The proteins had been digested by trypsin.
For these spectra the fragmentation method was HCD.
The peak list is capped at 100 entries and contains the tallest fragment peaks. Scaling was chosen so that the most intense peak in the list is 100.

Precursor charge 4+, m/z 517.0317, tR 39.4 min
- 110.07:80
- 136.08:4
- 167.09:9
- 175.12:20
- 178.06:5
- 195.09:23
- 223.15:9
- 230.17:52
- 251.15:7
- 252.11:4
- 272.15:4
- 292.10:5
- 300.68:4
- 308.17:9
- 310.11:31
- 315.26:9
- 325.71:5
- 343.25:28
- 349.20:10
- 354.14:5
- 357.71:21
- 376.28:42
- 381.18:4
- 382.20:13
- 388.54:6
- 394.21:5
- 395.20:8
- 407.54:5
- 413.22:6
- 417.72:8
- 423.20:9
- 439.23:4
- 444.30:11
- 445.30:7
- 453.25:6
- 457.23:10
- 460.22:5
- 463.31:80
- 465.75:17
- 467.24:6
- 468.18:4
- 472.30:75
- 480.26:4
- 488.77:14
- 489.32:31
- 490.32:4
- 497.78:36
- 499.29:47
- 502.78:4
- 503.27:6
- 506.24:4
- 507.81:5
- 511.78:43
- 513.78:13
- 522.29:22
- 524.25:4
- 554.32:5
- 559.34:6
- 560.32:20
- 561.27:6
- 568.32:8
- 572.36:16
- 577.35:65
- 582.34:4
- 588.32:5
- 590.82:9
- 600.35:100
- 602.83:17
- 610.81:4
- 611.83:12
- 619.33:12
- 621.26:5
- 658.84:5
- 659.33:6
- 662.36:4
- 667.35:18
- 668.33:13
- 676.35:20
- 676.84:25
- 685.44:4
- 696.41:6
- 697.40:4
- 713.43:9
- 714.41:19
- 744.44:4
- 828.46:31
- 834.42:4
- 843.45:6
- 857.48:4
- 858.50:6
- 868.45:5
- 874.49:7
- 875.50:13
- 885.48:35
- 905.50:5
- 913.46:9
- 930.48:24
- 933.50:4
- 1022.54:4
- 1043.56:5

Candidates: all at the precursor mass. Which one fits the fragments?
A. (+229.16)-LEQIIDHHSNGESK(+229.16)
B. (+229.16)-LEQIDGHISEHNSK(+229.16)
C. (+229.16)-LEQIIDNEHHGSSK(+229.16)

Choice B, (+229.16)-LEQIDGHISEHNSK(+229.16). Ion matches (b and y): 7 for A, 26 for B and 7 for C.

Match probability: 0.99
Matched peaks: 110.07 = H immonium; 167.09 = int. GH-CO; 195.09 = int. GH; 223.15 = y2-H2O++; 230.17 = whole tag; 251.15 = int. HI; 252.11 = int. HN; 308.17 = int. GHI; 310.11 = int. DGH; 315.26 = a1; 343.25 = b1; 349.20 = y4-NH3++; 354.14 = int. SEH; 357.71 = y4++; 376.28 = y1; 394.21 = y8+++; 395.20 = int. GHIS; 413.22 = y9+++; 423.20 = int. IDGH; 444.30 = a2; 445.30 = y2-H2O; 457.23 = y6-NH3++; 463.31 = y2; 465.75 = y6++; 468.18 = int. SEHN; 472.30 = b2; 502.78 = b7-H2O++; 503.27 = b7-NH3++; 511.78 = b7++; 513.78 = y7-NH3++; 522.29 = y7++; 559.34 = y3-H2O; 560.32 = y3-NH3; 568.32 = b8++; 572.36 = a3; 577.35 = y3; 582.34 = b3-H2O; 590.82 = y8++; 600.35 = b3; 602.83 = b9-H2O++; 610.81 = y9-NH3++; 611.83 = b9++; 619.33 = y9++; 667.35 = b10-H2O++; 668.33 = y10-NH3++; 676.35 = b10++; 676.84 = y10++; 685.44 = a4; 696.41 = b4-NH3; 713.43 = b4; 714.41 = y4; 828.46 = b5; 843.45 = y5; 868.45 = b6-NH3; 885.48 = b6; 913.46 = y6-NH3; 930.48 = y6; 1022.54 = b7; 1043.56 = y7